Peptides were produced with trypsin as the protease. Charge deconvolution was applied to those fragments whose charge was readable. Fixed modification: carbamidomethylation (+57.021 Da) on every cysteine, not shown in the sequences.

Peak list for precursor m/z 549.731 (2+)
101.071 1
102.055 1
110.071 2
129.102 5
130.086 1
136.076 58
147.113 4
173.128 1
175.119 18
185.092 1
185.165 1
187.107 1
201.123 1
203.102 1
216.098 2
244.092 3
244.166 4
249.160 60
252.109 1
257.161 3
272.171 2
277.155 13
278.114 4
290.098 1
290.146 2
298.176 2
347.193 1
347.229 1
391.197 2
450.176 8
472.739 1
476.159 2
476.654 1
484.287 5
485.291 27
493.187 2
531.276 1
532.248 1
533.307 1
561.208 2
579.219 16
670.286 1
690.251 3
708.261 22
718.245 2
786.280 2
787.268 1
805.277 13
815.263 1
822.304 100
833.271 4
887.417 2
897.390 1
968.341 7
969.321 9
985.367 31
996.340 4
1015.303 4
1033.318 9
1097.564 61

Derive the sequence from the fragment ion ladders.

Taking the precursor at m/z 549.731 with its charge of 2+, we get a neutral mass of 1097.447 Da.

Series: y; read from: C-terminus; start: water plus a proton (19.018):
y1 175.119: +156.101 = R
y2 290.146: +115.027 = D
y3 450.176: +160.030 = C(+57.02)
y4 579.219: +129.043 = E
y5 708.261: +129.042 = E
y6 822.304: +114.043 = N
y7 985.367: +163.063 = Y
From the end of the y ladder to the whole peptide (MH+): 113.09 = L/I

b ladder (N-terminus first), start = proton (1.007):
b2 277.155: +276.148 = a gap that could be L/I + Y
b3 391.197: +114.042 = N

LYNEECDR, calculated mass 1097.445 Da, is the peptide that was matched. Caveat: nothing in these steps tells L from I.

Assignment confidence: 99%
Fragment assignments:
m/z 102.055: imm. E
m/z 136.076: imm. Y
m/z 175.119: y1
m/z 216.098: int. NE-CO
m/z 244.092: int. NE
m/z 249.160: a2
m/z 277.155: b2
m/z 278.114: int. YN
m/z 290.146: y2
m/z 391.197: b3
m/z 450.176: y3
m/z 493.187: y7++
m/z 561.208: y4-H2O
m/z 579.219: y4
m/z 690.251: y5-H2O
m/z 708.261: y5
m/z 805.277: y6-NH3
m/z 822.304: y6
m/z 968.341: y7-NH3
m/z 985.367: y7